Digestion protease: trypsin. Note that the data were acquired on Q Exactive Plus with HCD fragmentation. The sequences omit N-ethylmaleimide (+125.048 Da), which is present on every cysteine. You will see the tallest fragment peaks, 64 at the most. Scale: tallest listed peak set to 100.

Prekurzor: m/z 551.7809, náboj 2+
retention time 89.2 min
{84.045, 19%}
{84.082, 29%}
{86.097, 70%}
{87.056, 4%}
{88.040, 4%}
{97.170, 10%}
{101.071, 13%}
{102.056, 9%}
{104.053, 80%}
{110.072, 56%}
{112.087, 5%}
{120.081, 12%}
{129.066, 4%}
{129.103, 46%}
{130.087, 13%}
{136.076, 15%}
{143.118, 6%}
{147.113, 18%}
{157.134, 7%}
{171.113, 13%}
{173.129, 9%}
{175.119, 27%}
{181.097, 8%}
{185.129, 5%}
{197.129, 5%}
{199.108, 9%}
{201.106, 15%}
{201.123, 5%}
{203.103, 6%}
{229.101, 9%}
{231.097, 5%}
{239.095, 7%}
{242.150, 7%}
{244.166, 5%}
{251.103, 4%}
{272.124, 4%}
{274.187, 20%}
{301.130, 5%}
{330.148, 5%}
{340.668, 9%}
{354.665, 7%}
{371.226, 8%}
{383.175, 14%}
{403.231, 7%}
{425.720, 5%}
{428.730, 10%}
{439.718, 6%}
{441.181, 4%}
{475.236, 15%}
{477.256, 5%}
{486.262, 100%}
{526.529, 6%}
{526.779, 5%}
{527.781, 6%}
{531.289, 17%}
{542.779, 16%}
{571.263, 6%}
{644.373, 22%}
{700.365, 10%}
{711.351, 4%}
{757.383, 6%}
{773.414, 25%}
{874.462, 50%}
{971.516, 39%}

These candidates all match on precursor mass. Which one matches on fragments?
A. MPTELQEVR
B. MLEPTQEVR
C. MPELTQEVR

A
The number of matched b and y ions is 11 for A, 6 for B and 8 for C.

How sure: firm
Interpreted peaks:
m/z 486.262: y8²⁺
m/z 104.053: Imm-M
m/z 86.097: Imm-L/I
m/z 874.462: y7
m/z 971.516: y8
m/z 175.119: y1
m/z 773.414: y6
m/z 644.373: y5
m/z 274.187: y2
m/z 84.045: Imm-E-H2O
m/z 531.289: y4
m/z 542.779: parent-H2O²⁺
m/z 201.106: a2
m/z 171.113: internal PT-CO
m/z 101.071: Imm-Q
m/z 428.730: y7-H2O²⁺
m/z 229.101: b2
m/z 102.056: Imm-E
m/z 199.108: internal PT
m/z 181.097: internal PT-H2O
m/z 242.150: internal LQ
m/z 403.231: y3
m/z 203.103: internal TE-CO
m/z 477.256: y8-H2O²⁺
m/z 330.148: b3
m/z 112.087: Imm-R-NH3
m/z 231.097: internal TE
m/z 441.181: b4-H2O